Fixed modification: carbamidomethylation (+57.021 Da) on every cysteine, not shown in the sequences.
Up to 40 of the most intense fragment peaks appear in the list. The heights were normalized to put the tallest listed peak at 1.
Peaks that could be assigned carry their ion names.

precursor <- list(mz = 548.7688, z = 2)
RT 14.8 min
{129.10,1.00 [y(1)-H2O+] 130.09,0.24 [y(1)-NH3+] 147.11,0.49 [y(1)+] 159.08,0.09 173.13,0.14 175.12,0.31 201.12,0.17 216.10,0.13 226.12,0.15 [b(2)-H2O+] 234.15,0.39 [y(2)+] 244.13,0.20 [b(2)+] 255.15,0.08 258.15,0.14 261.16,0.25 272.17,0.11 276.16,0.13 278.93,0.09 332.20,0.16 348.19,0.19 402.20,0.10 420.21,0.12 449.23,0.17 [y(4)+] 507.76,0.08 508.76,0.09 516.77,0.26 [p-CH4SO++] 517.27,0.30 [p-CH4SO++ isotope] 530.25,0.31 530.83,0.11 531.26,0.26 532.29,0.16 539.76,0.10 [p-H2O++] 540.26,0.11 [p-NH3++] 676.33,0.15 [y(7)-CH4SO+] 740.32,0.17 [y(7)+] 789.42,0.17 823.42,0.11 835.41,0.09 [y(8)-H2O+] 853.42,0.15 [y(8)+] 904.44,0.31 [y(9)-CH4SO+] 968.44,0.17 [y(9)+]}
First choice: KDLGM(+15.99)SNTSK
Probability correct: 99%
Modified residues: oxidation on M5
Chemical formula: C43H77N13O18S
Theoretical neutral mass: 1095.5230 Da
Error: +0.0 ppm
Matched intensity: 56%
Bond coverage: 6 of 9

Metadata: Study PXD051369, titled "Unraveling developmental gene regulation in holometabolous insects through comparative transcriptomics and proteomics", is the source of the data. Sample species: Bombyx mori. Conditions of this sample: material: whole animal; time: pupa, day 3 post-pupation; stage: pupa. Digestion of the proteins employed trypsin. Precursors were fragmented using HCD; instrument: Orbitrap Exploris 480.